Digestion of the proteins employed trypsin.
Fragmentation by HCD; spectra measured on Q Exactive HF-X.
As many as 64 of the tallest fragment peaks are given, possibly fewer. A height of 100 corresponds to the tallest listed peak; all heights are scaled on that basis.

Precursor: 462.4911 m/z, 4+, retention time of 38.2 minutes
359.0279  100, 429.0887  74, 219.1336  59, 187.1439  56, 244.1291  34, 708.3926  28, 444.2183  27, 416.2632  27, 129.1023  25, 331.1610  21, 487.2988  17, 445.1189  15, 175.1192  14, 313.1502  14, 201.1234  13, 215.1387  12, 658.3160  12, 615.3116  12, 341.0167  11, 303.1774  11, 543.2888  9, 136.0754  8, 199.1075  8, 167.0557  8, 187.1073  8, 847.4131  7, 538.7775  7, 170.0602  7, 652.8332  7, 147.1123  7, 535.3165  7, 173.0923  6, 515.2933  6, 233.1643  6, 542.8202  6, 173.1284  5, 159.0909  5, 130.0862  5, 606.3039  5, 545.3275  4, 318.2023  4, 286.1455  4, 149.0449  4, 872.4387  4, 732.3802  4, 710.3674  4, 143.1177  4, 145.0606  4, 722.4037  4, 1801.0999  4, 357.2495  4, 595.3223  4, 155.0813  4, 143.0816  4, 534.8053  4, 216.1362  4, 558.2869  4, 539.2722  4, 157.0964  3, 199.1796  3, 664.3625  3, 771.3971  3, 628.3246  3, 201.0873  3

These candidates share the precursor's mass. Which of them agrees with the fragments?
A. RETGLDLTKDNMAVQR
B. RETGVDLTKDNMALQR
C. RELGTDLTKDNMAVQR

B. Matching b and y ions: 5 for A, 17 for B and 4 for C.

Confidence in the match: confident
Peaks accounted for: 175.1192 y1, 303.1774 y2, 416.2632 y3, 487.2988 y4, 732.3802 y6, 847.4131 y7, 538.7775 y9^2, 595.3223 y10^2, 652.8332 y11^2, 286.1455 b2, 444.2183 b4, 543.2888 b5, 658.3160 b6, 771.3971 b7, 872.4387 b8, 558.2869 b10^2, 615.3116 b11^2, 606.3039 b11-H2O^2, 515.2933 a5